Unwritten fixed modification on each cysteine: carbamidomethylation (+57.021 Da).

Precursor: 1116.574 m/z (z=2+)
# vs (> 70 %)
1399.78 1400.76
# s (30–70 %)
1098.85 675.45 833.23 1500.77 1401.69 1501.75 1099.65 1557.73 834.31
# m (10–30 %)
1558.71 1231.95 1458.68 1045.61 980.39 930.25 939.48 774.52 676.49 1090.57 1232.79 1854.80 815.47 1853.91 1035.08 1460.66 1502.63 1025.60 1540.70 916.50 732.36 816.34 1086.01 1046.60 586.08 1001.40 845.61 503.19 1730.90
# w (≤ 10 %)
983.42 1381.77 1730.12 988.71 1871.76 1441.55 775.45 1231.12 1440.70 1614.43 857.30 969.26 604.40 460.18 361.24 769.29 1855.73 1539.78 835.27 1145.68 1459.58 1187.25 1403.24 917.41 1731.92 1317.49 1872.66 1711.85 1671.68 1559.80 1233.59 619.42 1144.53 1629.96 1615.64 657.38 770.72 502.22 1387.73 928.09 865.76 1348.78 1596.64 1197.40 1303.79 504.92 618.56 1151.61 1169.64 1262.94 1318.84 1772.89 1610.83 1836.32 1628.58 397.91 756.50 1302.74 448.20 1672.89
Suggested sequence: DVVMTQTP[Oxidation]ASVSEPVGGTVTIK
Certainty: about even
Also possible: DVVM[Oxidation]TQTPASVSEPVGGTVTIK (less likely)
Measured neutral mass: 2231.133 Da
Peak labels, assuming the first:
m/z 675.45: y7
m/z 1557.73: b15
m/z 1558.71: b15 M+1
m/z 1458.68: b14
m/z 774.52: y8
m/z 676.49: y7 M+1
m/z 1854.80: b19-H2O M+1
m/z 1853.91: b19-H2O
m/z 1540.70: b15-NH3
m/z 1440.70: b14-H2O
m/z 361.24: y3
m/z 1539.78: b15-H2O
m/z 1145.68: b11
m/z 1459.58: b14 M+1
m/z 1671.68: b17
m/z 1169.64: y12-NH3
m/z 1772.89: b18
m/z 756.50: y8-H2O

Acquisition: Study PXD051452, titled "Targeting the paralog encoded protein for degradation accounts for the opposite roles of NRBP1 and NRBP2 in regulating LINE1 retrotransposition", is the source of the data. This sample is of Homo sapiens origin. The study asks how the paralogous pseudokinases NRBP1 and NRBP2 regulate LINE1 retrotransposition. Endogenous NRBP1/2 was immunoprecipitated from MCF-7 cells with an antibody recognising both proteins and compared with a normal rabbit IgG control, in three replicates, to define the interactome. The sample: strain: MCF-7; material: cells; extract: immunoprecipitate, in-gel trypsin digest. Digestion protease: trypsin. Fragment masses are of low resolution, good to about 0.5 m/z.